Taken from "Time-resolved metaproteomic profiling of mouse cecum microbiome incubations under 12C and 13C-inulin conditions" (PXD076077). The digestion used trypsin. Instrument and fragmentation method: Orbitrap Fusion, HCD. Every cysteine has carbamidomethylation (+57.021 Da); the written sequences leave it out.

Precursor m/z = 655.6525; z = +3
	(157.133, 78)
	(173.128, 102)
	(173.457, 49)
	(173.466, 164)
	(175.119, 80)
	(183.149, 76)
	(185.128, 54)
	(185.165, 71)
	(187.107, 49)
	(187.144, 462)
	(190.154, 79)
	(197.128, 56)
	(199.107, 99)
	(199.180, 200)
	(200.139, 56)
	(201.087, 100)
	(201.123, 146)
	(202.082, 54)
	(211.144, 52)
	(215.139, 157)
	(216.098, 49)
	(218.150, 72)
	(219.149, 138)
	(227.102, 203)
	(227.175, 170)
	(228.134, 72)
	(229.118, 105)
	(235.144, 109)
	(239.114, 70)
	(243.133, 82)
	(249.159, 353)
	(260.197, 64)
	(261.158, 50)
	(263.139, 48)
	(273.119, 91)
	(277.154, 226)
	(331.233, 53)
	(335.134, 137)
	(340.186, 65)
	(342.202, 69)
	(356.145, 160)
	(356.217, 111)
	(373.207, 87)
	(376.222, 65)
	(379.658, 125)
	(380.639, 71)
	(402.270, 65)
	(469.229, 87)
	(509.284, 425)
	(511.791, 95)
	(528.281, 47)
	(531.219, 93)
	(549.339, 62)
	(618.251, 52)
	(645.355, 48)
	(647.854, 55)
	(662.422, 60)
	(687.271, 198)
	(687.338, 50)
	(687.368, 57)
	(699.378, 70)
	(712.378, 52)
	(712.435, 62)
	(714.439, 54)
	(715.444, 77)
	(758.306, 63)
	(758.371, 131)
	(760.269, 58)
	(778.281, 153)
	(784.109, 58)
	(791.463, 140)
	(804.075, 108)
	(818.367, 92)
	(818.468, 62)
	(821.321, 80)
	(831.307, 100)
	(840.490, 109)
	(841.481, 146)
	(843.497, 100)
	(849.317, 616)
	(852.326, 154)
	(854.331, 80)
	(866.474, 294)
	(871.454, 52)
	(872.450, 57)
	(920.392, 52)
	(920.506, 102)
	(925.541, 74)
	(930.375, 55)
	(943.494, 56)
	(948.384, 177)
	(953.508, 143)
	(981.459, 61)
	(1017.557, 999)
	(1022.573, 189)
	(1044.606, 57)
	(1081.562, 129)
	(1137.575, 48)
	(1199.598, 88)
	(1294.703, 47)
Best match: HEYTSCAVPEELFAAIK (prob. 99%)
Chemical formula: C88H133N21O28S
Share of listed intensity explained: 33%
Backbone bonds with an ion: 12 of 16
Precursor neutral mass: 1963.936 Da
Residues the ladder does not order: H1-T4, I16-K17
Fragment matches: a2 = 239.114, y2 = 260.197, y3 = 331.233, internal-PEE = 356.145, b6-18^2+ = 380.639, y4 = 402.270, internal-PEEL = 469.229, y9^2+ = 509.284, b4 = 531.219, y5 = 549.339, b5 = 618.251, y6 = 662.422, internal-PEELFA = 687.338, b6-18 = 760.269, b6 = 778.281, y7 = 791.463, a7 = 821.321, b7-18 = 831.307, b7 = 849.317, a8 = 920.392, y8 = 920.506, b8-18 = 930.375, b8 = 948.384, y9 = 1017.557